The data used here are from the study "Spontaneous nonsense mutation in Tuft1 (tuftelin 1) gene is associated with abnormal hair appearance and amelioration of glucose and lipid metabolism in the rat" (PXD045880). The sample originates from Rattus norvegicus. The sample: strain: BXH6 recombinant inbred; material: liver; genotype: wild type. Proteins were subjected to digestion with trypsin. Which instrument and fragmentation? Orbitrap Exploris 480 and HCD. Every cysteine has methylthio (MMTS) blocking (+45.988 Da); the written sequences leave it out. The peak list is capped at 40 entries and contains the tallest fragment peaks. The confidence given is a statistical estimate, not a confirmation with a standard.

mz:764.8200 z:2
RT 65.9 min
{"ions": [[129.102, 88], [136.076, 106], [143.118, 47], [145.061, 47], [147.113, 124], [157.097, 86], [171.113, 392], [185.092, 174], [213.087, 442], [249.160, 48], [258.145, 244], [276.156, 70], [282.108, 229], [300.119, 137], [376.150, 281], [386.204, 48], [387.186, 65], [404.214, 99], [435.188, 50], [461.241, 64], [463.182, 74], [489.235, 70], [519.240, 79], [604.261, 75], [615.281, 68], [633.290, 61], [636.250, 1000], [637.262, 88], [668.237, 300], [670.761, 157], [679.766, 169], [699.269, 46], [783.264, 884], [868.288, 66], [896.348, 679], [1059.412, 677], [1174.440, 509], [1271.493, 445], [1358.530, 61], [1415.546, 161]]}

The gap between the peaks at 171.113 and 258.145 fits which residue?
The residue mass of serine (S) is 87.032, which matches the gap of 87.032.

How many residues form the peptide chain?
13 residues.

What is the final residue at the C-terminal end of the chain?
K, that is, lysine.

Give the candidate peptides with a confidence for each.
LGSPDYIDCDQEK
Confidence: 99%

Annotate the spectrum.
| m/z | ion |
|---|---|
| 147.113 | y1 |
| 276.156 | y2 |
| 404.214 | y3 |
| 519.240 | y4 |
| 668.237 | y5 |
| 783.264 | y6 |
| 896.348 | y7 |
| 1059.412 | y8 |
| 1174.440 | y9 |
| 1271.493 | y10 |
| 636.250 | y10²⁺ |
| 1358.530 | y11 |
| 679.766 | y11²⁺ |
| 1415.546 | y12 |
| 171.113 | b2 |
| 258.145 | b3 |
| 633.290 | b6 |
| 129.102 | y1-H2O |
| 386.204 | y3-H2O |
| 387.186 | y3-NH3 |
| 670.761 | y11-H2O²⁺ |
| 699.269 | y12-H2O²⁺ |
| 615.281 | b6-H2O |
| 143.118 | a2 |
| 145.061 | internal-GS |
| 157.097 | internal-SP-CO |
| 185.092 | internal-SP |
| 213.087 | internal-PD |
| 282.108 | internal-SPD-H2O |
| 300.119 | internal-SPD |
| 376.150 | internal-PDY |
| 463.182 | internal-SPDY |
| 489.235 | internal-PDYI |
| 604.261 | internal-PDYID |
| 136.076 | immonium Y |

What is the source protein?
6-phosphofructo-2-kinase/fructose-2,6-bisphosphatase 1 (Pfkfb1, P07953), residues 176 to 188 (other genes whose proteins hold it: 1).

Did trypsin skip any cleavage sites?
Zero missed sites.

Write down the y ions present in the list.
y1, y2, y3, y4, y5, y6, y7, y8, y9, y10, y11 and y12.

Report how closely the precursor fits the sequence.
The theoretical value, m/z 764.8183, yields a relative error of +2.2 ppm.